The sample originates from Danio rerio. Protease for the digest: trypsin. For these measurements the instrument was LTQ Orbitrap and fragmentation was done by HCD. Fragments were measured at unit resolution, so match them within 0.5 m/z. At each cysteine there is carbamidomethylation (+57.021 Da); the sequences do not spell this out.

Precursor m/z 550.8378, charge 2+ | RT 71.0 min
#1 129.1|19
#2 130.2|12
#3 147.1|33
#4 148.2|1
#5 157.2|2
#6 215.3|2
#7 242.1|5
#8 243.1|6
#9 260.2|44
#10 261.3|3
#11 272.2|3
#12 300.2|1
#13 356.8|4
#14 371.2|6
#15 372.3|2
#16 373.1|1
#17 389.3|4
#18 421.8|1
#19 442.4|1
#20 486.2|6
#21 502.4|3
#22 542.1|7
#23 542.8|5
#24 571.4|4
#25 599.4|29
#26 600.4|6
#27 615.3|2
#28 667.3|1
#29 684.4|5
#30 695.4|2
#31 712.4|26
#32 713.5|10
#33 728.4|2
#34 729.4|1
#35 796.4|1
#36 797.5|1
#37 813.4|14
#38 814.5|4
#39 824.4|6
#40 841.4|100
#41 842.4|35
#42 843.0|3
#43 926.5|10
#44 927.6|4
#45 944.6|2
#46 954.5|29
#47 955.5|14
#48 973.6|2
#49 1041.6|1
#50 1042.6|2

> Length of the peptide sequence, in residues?
Residues: 9.

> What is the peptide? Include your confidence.
1) RTDIELLLK (0.85)

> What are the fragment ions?
m/z 129.1: a(1) or y(1)-H2O
m/z 147.1: y(1)
m/z 242.1: y(2)-H2O
m/z 243.1: y(2)-NH3
m/z 260.2: y(2)
m/z 813.4: a(7)
m/z 824.4: b(7)-NH3
m/z 841.4: b(7)
m/z 842.4: b(7) isotope
m/z 926.5: y(8)-H2O or a(8)
m/z 944.6: y(8)
m/z 954.5: b(8)
m/z 955.5: b(8) isotope